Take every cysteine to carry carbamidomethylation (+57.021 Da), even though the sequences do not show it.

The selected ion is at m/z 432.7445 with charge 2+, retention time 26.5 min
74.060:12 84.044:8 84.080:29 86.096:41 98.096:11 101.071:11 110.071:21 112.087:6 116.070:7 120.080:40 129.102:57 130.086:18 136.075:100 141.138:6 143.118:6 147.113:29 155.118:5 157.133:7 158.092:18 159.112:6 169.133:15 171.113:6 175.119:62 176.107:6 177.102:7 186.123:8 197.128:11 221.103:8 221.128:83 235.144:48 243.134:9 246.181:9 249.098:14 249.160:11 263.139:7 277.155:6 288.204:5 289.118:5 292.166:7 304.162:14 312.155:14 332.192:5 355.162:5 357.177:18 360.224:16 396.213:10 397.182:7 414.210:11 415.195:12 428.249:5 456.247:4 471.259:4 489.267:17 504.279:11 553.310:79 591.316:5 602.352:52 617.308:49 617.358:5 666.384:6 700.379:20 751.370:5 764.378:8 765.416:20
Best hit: VYLENVK (very high, 99%)
Elemental formula: C40H65N9O12; Calculated mass: 863.4753 Da; Share of listed intensity explained: 41%; Cleavages seen: 6 of 6; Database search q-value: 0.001
Peak labels: 147.113 [y1], 246.181 [y2], 360.224 [y3], 489.267 [y4], 602.352 [y5], 765.416 [y6], 263.139 [b2], 129.102 [y1-H2O], 130.086 [y1-NH3], 471.259 [y4-H2O], 235.144 [a2], 357.177 [int. LEN], 456.247 [int. LENV], 84.044 [imm(E-H2O)], 84.080 [imm(K-NH3)], 86.096 [imm(L/I)], 136.075 [imm(Y)]

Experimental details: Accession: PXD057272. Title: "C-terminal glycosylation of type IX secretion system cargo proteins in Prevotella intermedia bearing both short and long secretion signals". Biological source: Prevotella intermedia ATCC 25611 = DSM 20706. Conditions of this sample: strain: ATCC 25611; medium: brain-heart infusion and tryptic soy broth with hemin, vitamin K and cysteine; time: 24 h growth. Proteins were cut into peptides with trypsin. Which instrument? Orbitrap Fusion Lumos.